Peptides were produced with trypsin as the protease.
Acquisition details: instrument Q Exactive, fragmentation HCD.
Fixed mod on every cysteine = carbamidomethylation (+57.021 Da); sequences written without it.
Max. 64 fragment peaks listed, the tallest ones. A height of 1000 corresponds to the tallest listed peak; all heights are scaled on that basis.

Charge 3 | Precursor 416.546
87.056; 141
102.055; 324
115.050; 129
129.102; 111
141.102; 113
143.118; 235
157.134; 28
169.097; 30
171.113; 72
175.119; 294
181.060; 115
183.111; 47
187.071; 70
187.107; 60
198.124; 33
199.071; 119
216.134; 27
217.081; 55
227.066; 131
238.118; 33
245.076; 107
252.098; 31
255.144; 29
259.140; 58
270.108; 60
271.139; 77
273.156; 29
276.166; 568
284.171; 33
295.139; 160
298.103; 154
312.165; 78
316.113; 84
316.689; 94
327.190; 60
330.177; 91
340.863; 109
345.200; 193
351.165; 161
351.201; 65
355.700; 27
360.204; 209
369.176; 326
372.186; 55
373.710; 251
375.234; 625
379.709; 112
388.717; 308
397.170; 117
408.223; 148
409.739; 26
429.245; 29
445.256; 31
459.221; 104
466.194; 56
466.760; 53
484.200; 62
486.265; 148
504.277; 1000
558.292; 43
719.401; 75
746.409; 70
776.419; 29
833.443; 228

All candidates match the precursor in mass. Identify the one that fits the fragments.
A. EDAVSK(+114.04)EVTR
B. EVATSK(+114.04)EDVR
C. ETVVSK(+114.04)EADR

The answer is A.

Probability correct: 0.99
Ions assigned:
175.12,y1
276.17,y2
375.23,y3
504.28,y4
746.41,y5
373.71,y5²⁺
833.44,y6
466.76,y7²⁺
245.08,b2
316.11,b3
259.14,y2-NH3
486.27,y4-H2O
408.22,y6-H2O²⁺
227.07,b2-H2O
298.10,b3-H2O
397.17,b4-H2O
484.20,b5-H2O
102.06,a1
217.08,a2
143.12,internal AV-CO
169.10,internal VS-H2O
171.11,internal AV
187.07,internal DA
187.11,internal VS
312.17,internal SK(+114.04)-H2O
330.18,internal SK(+114.04)
372.19,internal K(+114.04)E
429.25,internal VSK(+114.04)
459.22,internal SK(+114.04)E